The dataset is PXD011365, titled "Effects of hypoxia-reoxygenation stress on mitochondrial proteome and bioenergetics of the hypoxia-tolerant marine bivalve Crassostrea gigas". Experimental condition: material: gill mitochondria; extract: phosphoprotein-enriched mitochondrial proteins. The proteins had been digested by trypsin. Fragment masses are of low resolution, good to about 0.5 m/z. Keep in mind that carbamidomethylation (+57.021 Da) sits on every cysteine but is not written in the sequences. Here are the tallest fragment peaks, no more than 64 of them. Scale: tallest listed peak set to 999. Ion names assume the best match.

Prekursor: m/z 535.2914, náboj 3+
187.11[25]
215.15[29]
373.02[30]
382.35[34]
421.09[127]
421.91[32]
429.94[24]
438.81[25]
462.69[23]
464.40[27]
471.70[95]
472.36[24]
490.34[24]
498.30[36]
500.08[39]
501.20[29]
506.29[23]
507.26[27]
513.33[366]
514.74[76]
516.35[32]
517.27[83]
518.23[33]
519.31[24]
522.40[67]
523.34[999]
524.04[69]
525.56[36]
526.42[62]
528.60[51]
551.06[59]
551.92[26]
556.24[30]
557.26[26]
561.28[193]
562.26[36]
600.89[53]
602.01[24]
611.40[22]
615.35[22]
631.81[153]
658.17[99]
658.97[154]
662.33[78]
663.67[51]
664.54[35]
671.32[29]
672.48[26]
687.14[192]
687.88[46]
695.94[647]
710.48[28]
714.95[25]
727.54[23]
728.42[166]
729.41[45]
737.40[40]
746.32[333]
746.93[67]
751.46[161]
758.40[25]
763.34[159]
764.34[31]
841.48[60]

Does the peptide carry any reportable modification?
No, nothing to report.

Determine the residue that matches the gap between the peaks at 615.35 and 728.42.
Observed 113.07, residue mass 113.08, matched to leucine or isoleucine (L/I).

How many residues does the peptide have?
The peptide is 14 residues long.

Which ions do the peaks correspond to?
421.09	b(7)++
438.81	y(8)++
471.70	b(8)++
513.33	b(9)-H2O++
561.28	y(5)
562.26	y(5) M+1
615.35	b(5)
662.33	y(6)
728.42	b(6)
746.32	y(7)-NH3
763.34	y(7)
764.34	y(7) M+1
841.48	b(7)

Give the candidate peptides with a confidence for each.
  MQLLEIITTPETSK (secure)

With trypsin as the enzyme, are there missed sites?
No.